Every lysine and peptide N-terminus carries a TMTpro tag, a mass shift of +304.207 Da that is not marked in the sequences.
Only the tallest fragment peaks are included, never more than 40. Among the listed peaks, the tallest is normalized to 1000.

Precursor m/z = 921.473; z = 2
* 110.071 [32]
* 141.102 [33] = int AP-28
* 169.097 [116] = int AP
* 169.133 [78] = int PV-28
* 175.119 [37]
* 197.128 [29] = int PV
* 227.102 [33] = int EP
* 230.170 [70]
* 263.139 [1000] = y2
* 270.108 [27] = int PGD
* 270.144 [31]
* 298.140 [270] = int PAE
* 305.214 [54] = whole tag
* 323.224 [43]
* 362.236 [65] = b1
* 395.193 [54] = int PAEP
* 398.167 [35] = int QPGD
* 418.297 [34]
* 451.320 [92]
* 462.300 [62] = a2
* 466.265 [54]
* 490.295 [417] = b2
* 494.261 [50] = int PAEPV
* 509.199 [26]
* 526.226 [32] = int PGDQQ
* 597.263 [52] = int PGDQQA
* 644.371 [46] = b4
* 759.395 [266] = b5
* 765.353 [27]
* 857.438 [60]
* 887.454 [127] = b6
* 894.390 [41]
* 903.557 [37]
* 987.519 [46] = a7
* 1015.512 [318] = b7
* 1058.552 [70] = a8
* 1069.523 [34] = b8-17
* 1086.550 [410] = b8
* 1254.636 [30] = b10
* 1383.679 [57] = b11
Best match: GQPGDQQAPAEPVPF, high
PTMs: only the fixed ones
Elemental formula: C76[13C]7H125N19[15N]2O26
Taxon: Mus musculus
Observed mass: 1840.931 Da
Termini: one end was not made by the enzyme

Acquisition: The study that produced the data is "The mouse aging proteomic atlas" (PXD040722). The sample under study is from Mus musculus. Experimental condition: strain: C57BL/6J; genotype: wild type; mixed in run: ages 6, 15, 24 and 30 months. Enzymatic digestion was performed using trypsin. Instrument used: Orbitrap Fusion Lumos.